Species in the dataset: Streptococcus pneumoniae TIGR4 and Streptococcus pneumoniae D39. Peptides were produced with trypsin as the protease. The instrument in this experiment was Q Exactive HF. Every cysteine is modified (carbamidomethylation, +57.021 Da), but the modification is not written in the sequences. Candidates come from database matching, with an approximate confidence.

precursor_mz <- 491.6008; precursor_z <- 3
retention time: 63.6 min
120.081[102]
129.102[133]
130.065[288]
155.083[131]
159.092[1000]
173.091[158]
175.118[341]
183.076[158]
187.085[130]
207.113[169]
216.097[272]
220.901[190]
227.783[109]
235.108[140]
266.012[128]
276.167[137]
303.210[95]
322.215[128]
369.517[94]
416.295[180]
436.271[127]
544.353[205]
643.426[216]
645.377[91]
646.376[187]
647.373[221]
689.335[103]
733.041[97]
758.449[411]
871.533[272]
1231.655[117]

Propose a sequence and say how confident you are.
EAWSQIDVQLKR 0.99

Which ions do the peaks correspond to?
175.118,y1
303.210,y2
416.295,y3
544.353,y4
643.426,y5
322.215,y5^2+
758.449,y6
871.533,y7
436.271,y7^2+
183.076,b2-H2O
173.091,a2
216.097,int SQ
159.092,imm(W)

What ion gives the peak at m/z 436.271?
m/z: 436.271 | Ion: y7^2+ | Description: the last 7 residues (IDVQLKR), charge 2+

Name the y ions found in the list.
y1, y2, y3, y4, y5, y6 and y7.